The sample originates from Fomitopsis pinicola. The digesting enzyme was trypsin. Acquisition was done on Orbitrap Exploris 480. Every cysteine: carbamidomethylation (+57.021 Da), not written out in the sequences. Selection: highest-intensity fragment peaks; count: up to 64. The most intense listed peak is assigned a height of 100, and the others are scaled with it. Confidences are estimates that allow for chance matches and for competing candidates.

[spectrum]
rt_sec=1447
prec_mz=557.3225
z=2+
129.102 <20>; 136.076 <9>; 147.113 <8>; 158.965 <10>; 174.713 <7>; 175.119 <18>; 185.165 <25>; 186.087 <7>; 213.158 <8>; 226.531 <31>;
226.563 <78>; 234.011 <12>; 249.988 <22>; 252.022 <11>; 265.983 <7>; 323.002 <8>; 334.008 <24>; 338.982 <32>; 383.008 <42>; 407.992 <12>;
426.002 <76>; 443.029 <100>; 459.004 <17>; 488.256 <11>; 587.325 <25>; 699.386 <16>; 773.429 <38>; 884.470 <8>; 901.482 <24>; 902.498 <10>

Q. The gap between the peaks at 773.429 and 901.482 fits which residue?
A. Here the gap is 128.053, a match for glutamine (Q) with its residue mass of 128.059.

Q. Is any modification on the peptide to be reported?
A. The answer is no.

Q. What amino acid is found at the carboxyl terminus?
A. Arginine, symbol R.

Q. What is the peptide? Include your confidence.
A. VLQSVVQQGR
Chance of being right: 0.99

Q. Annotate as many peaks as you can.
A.
y1: 175.119
a2: 185.165
b2: 213.158
y4: 488.256
y5: 587.325
y7: 773.429
y8-NH3: 884.470
y8: 901.482

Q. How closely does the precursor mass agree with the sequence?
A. The theoretical m/z is 557.3224, which gives an error of +0.2 ppm.

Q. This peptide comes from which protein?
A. Alanine--tRNA ligase (ALA1, S8E422, Fomitopsis schrenkii), residues 863 to 872.